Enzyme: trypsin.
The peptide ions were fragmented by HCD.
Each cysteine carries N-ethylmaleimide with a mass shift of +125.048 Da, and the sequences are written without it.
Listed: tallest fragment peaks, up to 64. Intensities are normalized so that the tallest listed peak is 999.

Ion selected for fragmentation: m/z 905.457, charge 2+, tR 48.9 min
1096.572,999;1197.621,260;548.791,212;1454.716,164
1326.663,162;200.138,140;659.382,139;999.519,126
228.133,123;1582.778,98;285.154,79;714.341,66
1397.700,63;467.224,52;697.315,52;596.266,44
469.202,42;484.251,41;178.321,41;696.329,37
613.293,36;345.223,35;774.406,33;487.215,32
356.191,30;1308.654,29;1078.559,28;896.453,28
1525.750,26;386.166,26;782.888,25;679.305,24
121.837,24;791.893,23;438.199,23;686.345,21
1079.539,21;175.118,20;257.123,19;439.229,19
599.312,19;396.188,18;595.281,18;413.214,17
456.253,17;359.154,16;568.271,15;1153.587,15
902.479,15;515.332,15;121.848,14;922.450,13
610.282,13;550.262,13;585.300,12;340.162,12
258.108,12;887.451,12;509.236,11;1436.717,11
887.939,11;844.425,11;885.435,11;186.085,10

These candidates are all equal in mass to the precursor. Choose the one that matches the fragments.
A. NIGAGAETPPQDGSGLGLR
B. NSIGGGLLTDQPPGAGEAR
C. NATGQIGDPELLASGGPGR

Best fit: A
Totals of matched b and y ions: 23 for A, 3 for B and 3 for C.

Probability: 99%
What each peak is: 175.118 -> y1; 345.223 -> y3; 515.332 -> y5; 659.382 -> y7; 774.406 -> y8; 999.519 -> y10; 1096.572 -> y11; 548.791 -> y11(2+); 1197.621 -> y12; 599.312 -> y12(2+); 1326.663 -> y13; 1397.700 -> y14; 1454.716 -> y15; 1525.750 -> y16; 1582.778 -> y17; 791.893 -> y17(2+); 228.133 -> b2; 285.154 -> b3; 356.191 -> b4; 413.214 -> b5; 484.251 -> b6; 613.293 -> b7; 714.341 -> b8; 885.435 -> y9-17; 1078.559 -> y11-18; 1079.539 -> y11-17; 1308.654 -> y13-18; 1436.717 -> y15-18; 782.888 -> y17-18(2+); 396.188 -> b5-17; 467.224 -> b6-17; 595.281 -> b7-18; 596.266 -> b7-17; 696.329 -> b8-18; 697.315 -> b8-17; 200.138 -> a2; 456.253 -> a6; 585.300 -> a7; 686.345 -> a8; 896.453 -> p-18(2+); 186.085 -> internal GAG; 257.123 -> internal GAGA; 258.108 -> internal GAE; 359.154 -> internal GAET; 438.199 -> internal PPQD